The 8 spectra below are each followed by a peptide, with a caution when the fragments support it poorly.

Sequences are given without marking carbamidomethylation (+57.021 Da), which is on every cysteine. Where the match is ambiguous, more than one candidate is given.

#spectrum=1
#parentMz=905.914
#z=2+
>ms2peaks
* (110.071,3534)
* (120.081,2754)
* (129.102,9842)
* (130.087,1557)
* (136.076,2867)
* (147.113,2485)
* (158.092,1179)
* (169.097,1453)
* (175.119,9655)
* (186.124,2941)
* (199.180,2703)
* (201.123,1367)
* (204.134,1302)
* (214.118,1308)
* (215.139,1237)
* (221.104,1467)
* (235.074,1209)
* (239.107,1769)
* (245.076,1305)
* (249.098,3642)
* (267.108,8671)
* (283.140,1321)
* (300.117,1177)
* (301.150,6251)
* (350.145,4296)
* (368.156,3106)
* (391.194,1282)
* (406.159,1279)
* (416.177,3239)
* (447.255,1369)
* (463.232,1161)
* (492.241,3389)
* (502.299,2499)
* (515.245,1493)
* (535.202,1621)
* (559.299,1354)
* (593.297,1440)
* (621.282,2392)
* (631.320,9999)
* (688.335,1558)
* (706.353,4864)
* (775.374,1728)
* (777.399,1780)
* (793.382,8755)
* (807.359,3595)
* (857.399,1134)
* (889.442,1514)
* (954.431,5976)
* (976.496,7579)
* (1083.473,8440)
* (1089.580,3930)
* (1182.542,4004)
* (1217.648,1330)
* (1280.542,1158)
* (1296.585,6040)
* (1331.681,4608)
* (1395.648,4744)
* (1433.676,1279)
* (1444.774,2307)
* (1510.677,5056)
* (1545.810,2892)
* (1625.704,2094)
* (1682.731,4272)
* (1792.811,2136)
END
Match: KGN[+0.9840]DVNVEFWETSER
How sure: 98%
Runners-up: none in contention
PTMs: deamidation on N3; Backbone bonds with an ion: 13 of 14; Neutral mass: 1809.813 Da; Order not fixed by the main ion series: S13-E14
Assigned peaks: y1 at 175.119 | y8 at 1083.473 | b3 at 301.150 | y10 at 1296.585 | y7 at 954.431 | y12 at 1510.677 | y11 at 1395.648 | y14 at 1682.731 | y9 at 1182.542 | y6 at 807.359 | y4 at 492.241 | b4 at 416.177 | b2 at 186.124 | imm F at 120.081 | y5 at 621.282 | y13 at 1625.704 | b5 at 515.245 | b2-NH3 at 169.097 | b3-H2O at 283.140 | VN internal at 214.118 | y3 at 391.194 | y1-NH3 at 158.092 | b8 at 857.399

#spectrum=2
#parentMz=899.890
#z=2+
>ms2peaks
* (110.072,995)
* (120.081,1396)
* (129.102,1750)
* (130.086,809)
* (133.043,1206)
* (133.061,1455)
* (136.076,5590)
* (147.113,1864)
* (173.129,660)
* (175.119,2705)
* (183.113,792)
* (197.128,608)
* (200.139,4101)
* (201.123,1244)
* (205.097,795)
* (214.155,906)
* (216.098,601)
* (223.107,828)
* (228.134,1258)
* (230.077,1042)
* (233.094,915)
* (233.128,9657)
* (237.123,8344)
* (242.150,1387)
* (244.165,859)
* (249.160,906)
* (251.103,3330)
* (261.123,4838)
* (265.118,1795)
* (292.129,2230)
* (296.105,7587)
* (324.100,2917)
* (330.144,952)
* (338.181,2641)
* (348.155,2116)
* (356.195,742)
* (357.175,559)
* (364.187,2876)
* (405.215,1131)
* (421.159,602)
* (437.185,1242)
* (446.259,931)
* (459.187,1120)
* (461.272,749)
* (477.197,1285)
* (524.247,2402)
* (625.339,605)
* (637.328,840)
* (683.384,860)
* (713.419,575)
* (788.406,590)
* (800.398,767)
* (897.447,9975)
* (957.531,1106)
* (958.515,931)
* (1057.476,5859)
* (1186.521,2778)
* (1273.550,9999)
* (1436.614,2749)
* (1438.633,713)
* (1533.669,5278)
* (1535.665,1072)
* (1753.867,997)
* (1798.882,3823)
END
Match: TYPYSECPYLGEYR with an M+1 precursor
How sure: 90%
Runners-up: none in contention
PTMs: only the fixed ones; Backbone bonds with an ion: 11 of 13; Neutral mass: 1797.765 Da (M+1 peak); Order not fixed by the main ion series: T1-Y2, G11-E12
Assigned peaks: y10 at 1273.550 | y7 at 897.447 | YP-CO internal at 233.128 | a2 at 237.123 | y8 at 1057.476 | imm Y at 136.076 | y12 at 1533.669 | YP internal at 261.123 | YS internal at 251.103 | y9 at 1186.521 | y11 at 1436.614 | y1 at 175.119 | y2 at 338.181 | y4 at 524.247 | PYS internal at 348.155 | b2 at 265.118 | PYSE internal at 477.197 | imm C(cam) at 133.043 | PYS-H2O internal at 330.144 | YS-H2O internal at 233.094 | y5 at 637.328 | YS-CO internal at 223.107 | y6 at 800.398

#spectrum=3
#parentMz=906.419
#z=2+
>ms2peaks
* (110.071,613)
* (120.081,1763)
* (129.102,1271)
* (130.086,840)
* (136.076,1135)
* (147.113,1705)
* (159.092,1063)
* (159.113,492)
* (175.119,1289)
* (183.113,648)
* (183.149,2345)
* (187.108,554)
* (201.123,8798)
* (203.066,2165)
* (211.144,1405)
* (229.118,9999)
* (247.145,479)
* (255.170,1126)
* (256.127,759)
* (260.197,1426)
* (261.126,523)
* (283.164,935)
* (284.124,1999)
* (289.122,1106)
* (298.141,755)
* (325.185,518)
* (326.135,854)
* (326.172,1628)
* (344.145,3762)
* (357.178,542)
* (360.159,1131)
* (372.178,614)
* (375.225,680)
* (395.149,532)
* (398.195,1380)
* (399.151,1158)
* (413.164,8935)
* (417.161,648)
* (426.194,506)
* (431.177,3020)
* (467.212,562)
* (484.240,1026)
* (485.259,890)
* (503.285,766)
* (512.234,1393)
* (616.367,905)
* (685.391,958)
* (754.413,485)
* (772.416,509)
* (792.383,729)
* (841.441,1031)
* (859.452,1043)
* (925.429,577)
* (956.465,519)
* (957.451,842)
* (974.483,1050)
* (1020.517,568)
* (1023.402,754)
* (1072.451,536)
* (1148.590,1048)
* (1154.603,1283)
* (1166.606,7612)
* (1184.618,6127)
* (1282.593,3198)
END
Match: DLDSVPLDSSS[+79.9663]LQDLK
How sure: 80%
Runners-up: DLDSVPLDSS[+79.9663]SLQDLK, 15%; DLDSVPLDS[+79.9663]SSLQDLK, 5%
Too few site-determining ions to place the modification firmly.
Neutral mass: 1810.823 Da
Assigned peaks under the best match: b2 at 229.118 | b4-H2O at 413.164 | a2 at 201.123 | y11-H3PO4 at 1184.618 | b3 at 344.145 | y11 at 1282.593 | b4 at 431.177 | PL-CO internal at 183.149 | DS internal at 203.066 | y1 at 147.113 | PLD internal at 326.172 | y2 at 260.197 | PL internal at 211.144 | b5-H2O at 512.234 | y1-H2O at 129.102 | y9-H3PO4 at 974.483 | y8-H3PO4 at 859.452 | y6-H3PO4 at 685.391 | y5 at 616.367 | b3-H2O at 326.135 | y1-NH3 at 130.086 | y4 at 503.285 | y3 at 375.225 | SV internal at 187.108 | LQD internal at 357.178 | y9 at 1072.451 | y7-H3PO4 at 772.416 | SV-CO internal at 159.113

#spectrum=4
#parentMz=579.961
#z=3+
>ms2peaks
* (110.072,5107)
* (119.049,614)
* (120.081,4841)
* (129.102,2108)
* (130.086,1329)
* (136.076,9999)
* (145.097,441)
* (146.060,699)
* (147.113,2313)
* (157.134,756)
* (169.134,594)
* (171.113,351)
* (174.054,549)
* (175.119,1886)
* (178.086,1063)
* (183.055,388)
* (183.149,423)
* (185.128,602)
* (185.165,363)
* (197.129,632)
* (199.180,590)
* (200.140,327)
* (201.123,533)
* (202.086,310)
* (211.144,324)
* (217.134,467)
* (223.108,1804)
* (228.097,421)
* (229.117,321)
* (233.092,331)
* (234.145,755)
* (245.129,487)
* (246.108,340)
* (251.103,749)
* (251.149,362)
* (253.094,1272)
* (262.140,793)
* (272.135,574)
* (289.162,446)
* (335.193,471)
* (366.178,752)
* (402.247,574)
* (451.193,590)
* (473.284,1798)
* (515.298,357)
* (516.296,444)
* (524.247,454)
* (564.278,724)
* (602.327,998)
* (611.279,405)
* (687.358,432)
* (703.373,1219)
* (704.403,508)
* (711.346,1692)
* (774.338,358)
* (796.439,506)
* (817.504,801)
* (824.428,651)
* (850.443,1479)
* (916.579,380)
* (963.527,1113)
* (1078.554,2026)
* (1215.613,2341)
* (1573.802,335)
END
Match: YSSAIHDLFTEALNR with an M+1 precursor
How sure: 99%
Runners-up: none in contention
PTMs: none; Backbone bonds with an ion: 12 of 14; Neutral mass: 1736.861 Da (M+1 peak); Order not fixed by the main ion series: S3-I5
Assigned peaks: imm Y at 136.076 | imm H at 110.072 | imm F at 120.081 | y10 at 1215.613 | y9 at 1078.554 | y1 at 175.119 | a2 at 223.108 | y4 at 473.284 | y7 at 850.443 | HD internal at 253.094 | y6 at 703.373 | y8 at 963.527 | y5 at 602.327 | AI-CO internal at 157.134 | IHD internal at 366.178 | b2 at 251.103 | AI internal at 185.128 | y2-NH3 at 272.135 | y3 at 402.247 | DL-CO internal at 201.123 | y2 at 289.162 | SSA-H2O internal at 228.097 | IH internal at 251.149 | b7 at 774.338 | SSA internal at 246.108 | y14 at 1573.802 | b2-H2O at 233.092 | DL internal at 229.117

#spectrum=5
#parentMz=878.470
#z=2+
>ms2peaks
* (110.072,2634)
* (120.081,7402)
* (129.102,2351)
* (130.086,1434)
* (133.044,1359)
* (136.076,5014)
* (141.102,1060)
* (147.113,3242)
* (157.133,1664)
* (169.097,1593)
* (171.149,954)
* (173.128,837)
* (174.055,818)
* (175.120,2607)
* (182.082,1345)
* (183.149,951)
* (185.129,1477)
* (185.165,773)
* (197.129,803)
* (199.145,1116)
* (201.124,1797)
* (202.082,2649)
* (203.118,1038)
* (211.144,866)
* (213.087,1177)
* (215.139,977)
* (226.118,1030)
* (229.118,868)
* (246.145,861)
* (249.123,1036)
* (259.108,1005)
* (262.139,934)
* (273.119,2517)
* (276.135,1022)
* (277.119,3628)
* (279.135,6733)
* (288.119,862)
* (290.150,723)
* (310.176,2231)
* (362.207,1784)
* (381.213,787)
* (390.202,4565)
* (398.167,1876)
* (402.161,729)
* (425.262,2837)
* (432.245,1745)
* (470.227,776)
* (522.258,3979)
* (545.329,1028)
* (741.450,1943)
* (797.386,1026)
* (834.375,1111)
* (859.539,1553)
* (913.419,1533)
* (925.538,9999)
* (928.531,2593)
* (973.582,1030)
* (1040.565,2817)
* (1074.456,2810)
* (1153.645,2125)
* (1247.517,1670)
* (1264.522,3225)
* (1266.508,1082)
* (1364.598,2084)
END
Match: NSAESLLDPSPVLGLDK with an M+1 precursor
How sure: 90%
Runners-up: none in contention
PTMs: none; Backbone bonds with an ion: 11 of 16; Neutral mass: 1754.925 Da (M+1 peak); Order not fixed by the main ion series: N1-S2, S5-L6, P9-S10, P11-V12, G14-L15
Assigned peaks: y9 at 925.538 | y1 at 147.113 | y10 at 1040.565 | b2 at 202.082 | b3 at 273.119 | y1-H2O at 129.102 | y11 at 1153.645 | y7 at 741.450 | y4 at 432.245 | y1-NH3 at 130.086 | y5 at 545.329 | y2 at 262.139 | SAE internal at 288.119 | PSPV internal at 381.213 | b4 at 402.161

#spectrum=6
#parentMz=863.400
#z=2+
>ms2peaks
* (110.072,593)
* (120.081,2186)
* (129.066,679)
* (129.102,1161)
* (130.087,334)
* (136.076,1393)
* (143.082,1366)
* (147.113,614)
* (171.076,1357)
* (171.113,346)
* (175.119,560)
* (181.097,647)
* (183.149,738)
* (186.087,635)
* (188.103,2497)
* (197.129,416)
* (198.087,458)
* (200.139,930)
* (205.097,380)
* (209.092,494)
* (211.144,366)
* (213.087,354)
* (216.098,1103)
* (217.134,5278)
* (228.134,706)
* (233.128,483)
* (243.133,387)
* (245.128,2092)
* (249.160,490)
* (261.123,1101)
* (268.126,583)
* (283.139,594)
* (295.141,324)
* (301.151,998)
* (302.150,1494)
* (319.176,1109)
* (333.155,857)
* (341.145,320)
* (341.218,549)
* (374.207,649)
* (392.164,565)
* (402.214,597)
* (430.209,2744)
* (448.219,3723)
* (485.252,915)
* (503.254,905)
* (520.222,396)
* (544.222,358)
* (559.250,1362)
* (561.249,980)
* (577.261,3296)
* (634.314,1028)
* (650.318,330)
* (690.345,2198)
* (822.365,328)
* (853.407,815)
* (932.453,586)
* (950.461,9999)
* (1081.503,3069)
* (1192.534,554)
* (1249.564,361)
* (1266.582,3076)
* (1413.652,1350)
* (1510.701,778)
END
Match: NTPFGQMPYIEFD[-18.0106]GK
How sure: 85%
Runners-up: none in contention
PTMs: dehydration on D13; Backbone bonds with an ion: 11 of 14; Neutral mass: 1724.785 Da; Order not fixed by the main ion series: N1-T2, G5-Q6, D13-G14
Assigned peaks: y8 at 950.461 | PF-CO internal at 217.134 | y4 at 448.219 | y5 at 577.261 | y11 at 1266.582 | y9 at 1081.503 | y4-H2O at 430.209 | a2 at 188.103 | y6 at 690.345 | imm F at 120.081 | PF internal at 245.128 | PFG internal at 302.150 | imm Y at 136.076 | y5-H2O at 559.250 | y12 at 1413.652 | y1-H2O at 129.102 | b2 at 216.098 | PY internal at 261.123 | y3 at 301.151 | PFGQM internal at 561.249 | FGQ internal at 333.155 | y7 at 853.407 | y13 at 1510.701 | PYI internal at 374.207 | GQ internal at 186.087 | y1 at 147.113 | y3-H2O at 283.139 | y8-H2O at 932.453 | MPY internal at 392.164 | y10-NH3 at 1192.534 | PY-CO internal at 233.128 | b2-H2O at 198.087 | QMPY internal at 520.222 | IE internal at 243.133 | FG internal at 205.097 | y11-NH3 at 1249.564 | y1-NH3 at 130.087 | PYIEF internal at 650.318 | b3-H2O at 295.141

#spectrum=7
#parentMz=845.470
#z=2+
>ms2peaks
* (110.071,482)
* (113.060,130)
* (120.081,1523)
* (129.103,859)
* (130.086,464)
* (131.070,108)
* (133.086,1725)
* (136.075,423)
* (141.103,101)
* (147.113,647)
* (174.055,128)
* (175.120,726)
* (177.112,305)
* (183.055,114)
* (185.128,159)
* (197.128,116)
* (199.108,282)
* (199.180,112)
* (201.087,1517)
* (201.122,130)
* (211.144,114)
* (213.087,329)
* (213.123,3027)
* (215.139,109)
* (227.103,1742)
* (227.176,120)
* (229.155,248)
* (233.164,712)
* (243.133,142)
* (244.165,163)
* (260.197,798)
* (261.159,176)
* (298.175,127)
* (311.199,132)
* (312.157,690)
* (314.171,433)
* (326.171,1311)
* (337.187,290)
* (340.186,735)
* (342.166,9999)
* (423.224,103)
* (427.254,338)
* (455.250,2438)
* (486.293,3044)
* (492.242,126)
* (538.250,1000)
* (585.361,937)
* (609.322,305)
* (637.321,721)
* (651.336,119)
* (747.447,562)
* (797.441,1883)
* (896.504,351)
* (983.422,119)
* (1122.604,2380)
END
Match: [+27.9949]-LAELIPEVPDVPELK
How sure: 90%
Runners-up: none in contention
PTMs: formylation on the N-terminus; Backbone bonds with an ion: 10 of 14; Neutral mass: 1688.925 Da; Order not fixed by the main ion series: L1-A2, P6-E7, P9-D10, P12-E13
Assigned peaks: b3 at 342.166 | y4 at 486.293 | b2 at 213.123 | b4 at 455.250 | y10 at 1122.604 | y7 at 797.441 | PE internal at 227.103 | AE internal at 201.087 | PEV internal at 326.171 | PEVPD internal at 538.250 | y5 at 585.361 | y1-H2O at 129.103 | y2 at 260.197 | IPE internal at 340.186 | PEVPDV internal at 637.321 | VPD internal at 312.157 | y1 at 147.113 | y1-NH3 at 130.086 | a3 at 314.171 | y8 at 896.504 | a4 at 427.254 | PD internal at 213.087 | PE-CO internal at 199.108 | a2 at 185.128 | EL internal at 243.133 | LI internal at 227.176 | PDVPEL internal at 651.336 | VP internal at 197.128 | IP internal at 211.144 | LI-CO internal at 199.180 | EL-CO internal at 215.139 | PEVP internal at 423.224

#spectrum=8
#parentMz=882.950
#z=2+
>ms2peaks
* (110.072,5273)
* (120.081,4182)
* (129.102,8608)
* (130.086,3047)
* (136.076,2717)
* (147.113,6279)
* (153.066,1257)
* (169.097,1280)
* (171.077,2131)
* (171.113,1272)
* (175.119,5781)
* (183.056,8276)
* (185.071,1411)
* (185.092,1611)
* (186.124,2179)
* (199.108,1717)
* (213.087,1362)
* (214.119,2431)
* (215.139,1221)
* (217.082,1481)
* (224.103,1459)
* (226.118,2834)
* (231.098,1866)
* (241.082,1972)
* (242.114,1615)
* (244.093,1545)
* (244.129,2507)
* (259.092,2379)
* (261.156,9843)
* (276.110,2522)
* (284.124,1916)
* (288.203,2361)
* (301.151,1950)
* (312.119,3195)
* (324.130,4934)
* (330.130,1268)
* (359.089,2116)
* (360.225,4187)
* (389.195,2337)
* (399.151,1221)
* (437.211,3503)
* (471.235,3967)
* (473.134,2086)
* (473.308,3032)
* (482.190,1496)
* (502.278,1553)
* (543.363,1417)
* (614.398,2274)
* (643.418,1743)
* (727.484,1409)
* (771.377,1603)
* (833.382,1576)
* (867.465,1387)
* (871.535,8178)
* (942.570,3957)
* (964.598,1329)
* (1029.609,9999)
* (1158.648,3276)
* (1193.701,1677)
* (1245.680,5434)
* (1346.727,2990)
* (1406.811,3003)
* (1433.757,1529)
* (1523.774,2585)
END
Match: EEASTSESAGSLAAAIIR with an M+2 precursor
How sure: 99%
Runners-up: none in contention
PTMs: none; Backbone bonds with an ion: 13 of 17; Neutral mass: 1763.885 Da (M+2 peak); Order not fixed by the main ion series: G10-S11, A14-I16
Assigned peaks: y11 at 1029.609 | y9 at 871.535 | y1 at 175.119 | y13 at 1245.680 | y10 at 942.570 | y12 at 1158.648 | b3-H2O at 312.119 | y14 at 1346.727 | AAA internal at 214.119 | b2 at 259.092 | y2 at 288.203 | y6 at 614.398 | b2-H2O at 241.082 | a2 at 231.098 | y15 at 1433.757 | y5 at 543.363 | y7 at 727.484 | b3 at 330.130 | b4-H2O at 399.151

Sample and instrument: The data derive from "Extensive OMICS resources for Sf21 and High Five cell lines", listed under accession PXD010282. The study's record names Spodoptera frugiperda and Trichoplusia ni. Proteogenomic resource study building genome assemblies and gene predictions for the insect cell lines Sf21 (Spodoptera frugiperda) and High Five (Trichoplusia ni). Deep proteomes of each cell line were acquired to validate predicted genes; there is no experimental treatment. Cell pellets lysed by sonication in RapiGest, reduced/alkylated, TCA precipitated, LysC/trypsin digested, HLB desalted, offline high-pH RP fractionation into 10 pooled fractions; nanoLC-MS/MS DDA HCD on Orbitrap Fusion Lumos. For digestion, trypsin was used. Fragment peaks have been charge-reduced to 1+ wherever their charge could be determined.